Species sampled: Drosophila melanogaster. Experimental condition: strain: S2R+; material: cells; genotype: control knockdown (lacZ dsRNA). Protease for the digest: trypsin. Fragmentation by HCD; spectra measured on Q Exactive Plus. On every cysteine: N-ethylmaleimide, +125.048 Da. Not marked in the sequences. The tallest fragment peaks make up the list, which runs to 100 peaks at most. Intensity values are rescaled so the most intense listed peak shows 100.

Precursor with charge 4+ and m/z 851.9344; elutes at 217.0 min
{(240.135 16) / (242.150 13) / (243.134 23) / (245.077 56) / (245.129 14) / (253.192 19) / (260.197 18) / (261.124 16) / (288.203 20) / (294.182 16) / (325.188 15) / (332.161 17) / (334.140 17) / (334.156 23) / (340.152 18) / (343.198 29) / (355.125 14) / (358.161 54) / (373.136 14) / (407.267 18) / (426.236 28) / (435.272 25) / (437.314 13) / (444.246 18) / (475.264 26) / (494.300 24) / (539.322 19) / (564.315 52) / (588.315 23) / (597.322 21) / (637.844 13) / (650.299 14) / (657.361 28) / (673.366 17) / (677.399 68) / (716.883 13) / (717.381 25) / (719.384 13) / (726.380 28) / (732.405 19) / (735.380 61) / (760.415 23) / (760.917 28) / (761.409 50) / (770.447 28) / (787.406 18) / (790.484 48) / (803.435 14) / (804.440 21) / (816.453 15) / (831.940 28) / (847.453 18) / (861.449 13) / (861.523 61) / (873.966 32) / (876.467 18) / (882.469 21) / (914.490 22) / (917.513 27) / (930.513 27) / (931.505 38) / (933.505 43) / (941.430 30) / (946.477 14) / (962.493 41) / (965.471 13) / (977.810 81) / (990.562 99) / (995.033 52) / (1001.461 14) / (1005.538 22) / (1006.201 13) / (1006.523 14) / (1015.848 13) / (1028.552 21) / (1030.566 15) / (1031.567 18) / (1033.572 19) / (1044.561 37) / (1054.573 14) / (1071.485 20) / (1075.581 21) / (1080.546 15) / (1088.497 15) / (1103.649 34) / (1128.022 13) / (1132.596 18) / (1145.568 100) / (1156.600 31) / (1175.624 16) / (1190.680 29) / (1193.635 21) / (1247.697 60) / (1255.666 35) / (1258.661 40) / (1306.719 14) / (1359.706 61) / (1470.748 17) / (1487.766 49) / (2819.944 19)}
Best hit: [+42.0106]-DTNPEKDVFTQVEIDTLDKVITETNAWLK (35%); none of these (65%)
Precursor neutral mass: 3403.708 Da
Ions assigned: y17 2+ at 995.033 | y8 at 962.493 | y18 2+ at 1044.561 | y15 2+ at 873.966 | b8 at 941.430 | y16 2+ at 930.513 | y9 at 1075.581 | y6 at 732.405 | y2 at 260.197 | y14 2+ at 816.453 | b9 at 1088.497 | b3 at 373.136 | b3-H2O at 355.125 | b11-H2O 2+ at 650.299 | y7 at 861.449